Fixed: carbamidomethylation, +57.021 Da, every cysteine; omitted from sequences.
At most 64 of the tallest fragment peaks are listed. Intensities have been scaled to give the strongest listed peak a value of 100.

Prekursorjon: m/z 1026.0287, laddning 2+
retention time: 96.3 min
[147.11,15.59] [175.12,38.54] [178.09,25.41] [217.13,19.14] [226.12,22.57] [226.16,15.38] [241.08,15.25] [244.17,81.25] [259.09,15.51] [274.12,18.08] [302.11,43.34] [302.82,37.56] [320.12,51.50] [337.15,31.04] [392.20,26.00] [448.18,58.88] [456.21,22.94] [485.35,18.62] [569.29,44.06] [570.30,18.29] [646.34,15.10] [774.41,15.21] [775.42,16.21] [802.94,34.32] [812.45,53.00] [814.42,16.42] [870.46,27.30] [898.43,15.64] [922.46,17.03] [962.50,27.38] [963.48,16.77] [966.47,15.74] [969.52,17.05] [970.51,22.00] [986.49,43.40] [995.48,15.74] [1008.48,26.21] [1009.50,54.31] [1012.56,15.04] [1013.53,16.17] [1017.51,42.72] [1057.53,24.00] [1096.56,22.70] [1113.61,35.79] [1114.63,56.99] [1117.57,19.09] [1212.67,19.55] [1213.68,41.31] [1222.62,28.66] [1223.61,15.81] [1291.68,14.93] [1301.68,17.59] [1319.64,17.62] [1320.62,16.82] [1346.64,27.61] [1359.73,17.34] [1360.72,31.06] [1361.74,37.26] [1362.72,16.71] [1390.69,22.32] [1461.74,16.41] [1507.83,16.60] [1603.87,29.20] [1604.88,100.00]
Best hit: [+42.0106]-YNQPFFVTSLPDDKIPK - 0.85
Modified residues: acetylation on the N-terminus; Elemental formula: C97H143N21O28; Calculated monoisotopic mass: 2050.0411 Da; Precursor error: +0.8 ppm; Cleavages seen: 10 of 16; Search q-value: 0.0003; Order taken from the database: Y1-N2, P4-F5, S9-L10, P11-D13, K14-I15
Marked peaks:
  147.11 y1+
  178.09 a1+
  244.17 y2+
  302.11 b2-H2O+
  320.12 b2+
  392.20 int PFF
  448.18 b3+
  485.35 y4+
  569.29 int PDDKI
  812.45 y7+
  1012.56 y9+
  1017.51 prec-NH3++
  1113.61 y10+
  1212.67 y11+
  1319.64 b11-NH3+
  1359.73 y12+
  1603.87 y14+

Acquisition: The sample analysed here came from Mus musculus. Experimental condition: strain: C57BL/6; material: jejunum enterocytes. Digestion of the proteins employed trypsin. How were the ions fragmented? By HCD.